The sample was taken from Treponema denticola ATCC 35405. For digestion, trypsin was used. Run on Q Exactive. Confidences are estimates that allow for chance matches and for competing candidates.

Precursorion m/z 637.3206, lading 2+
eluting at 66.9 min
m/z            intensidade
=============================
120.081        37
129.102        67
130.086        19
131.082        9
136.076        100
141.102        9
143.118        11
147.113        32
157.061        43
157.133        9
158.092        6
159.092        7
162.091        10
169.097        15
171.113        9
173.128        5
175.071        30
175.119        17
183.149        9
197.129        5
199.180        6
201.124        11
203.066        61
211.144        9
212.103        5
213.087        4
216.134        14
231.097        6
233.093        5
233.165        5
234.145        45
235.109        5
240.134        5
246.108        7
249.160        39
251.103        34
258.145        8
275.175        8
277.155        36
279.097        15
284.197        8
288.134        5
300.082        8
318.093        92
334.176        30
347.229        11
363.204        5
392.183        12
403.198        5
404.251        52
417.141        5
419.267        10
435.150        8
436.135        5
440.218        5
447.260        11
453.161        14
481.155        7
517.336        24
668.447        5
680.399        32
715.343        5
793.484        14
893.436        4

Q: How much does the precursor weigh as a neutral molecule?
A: Computed: 1272.627 Da. Method: (m/z − 1.00728) × 2.

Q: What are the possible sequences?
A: SDDYIYIGLSK [firm]

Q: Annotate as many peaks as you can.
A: 147.11 y1, 234.15 y2, 347.23 y3, 404.25 y4, 517.34 y5, 680.40 y6, 793.48 y7, 203.07 b2, 318.09 b3, 481.16 b4, 129.10 y1-H2O, 130.09 y1-NH3, 216.13 y2-H2O, 300.08 b3-H2O, 175.07 a2, 453.16 a4, 143.12 int(IG-CO), 171.11 int(IG), 173.13 int(LS-CO), 201.12 int(LS), 240.13 int(GLS-H2O), 249.16 int(YI-CO), 251.10 int(DY-CO), 258.15 int(GLS), 277.16 int(YI), 279.10 int(DY), 284.20 int(IGL), 334.18 int(YIG), 392.18 int(DYI), 440.22 int(YIY), 447.26 int(IYIG), 136.08 imm. Y

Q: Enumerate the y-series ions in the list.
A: y1, y2, y3, y4, y5, y6 and y7.

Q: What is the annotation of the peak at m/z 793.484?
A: m/z 793.484, ion y7, the last 7 residues (IYIGLSK), charge 1+.

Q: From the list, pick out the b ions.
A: b2, b3 and b4.